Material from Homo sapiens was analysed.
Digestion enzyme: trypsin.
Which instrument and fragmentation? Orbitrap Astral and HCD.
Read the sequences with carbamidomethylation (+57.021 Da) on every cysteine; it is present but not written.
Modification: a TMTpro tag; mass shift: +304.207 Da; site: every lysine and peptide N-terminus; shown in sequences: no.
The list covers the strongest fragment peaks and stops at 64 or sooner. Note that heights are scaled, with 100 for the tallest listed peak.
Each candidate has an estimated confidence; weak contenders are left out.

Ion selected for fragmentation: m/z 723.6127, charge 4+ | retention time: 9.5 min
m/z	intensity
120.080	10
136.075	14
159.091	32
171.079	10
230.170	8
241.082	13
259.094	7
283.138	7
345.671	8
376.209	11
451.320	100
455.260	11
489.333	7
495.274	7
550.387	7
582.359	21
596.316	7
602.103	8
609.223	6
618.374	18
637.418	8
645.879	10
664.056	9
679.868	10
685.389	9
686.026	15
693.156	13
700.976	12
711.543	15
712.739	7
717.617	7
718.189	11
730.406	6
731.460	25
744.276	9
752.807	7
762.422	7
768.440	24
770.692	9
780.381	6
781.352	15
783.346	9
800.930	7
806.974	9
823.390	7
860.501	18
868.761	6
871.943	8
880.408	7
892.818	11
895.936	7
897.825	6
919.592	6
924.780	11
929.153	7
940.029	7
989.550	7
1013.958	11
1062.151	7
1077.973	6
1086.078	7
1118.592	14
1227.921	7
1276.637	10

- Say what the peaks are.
  159.091 W immonium; 376.209 y3-NH3++; 451.320 y1; 489.333 b2; 582.359 y2; 618.374 b3; 731.460 b4; 768.440 y3; 823.390 y12++; 860.501 b5; 989.550 b6; 1118.592 b7

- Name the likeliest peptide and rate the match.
  * IAELEEEQSQGSTTNSDWMK (prob. 0.99)

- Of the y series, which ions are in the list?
  y1, y2, y3 and y12.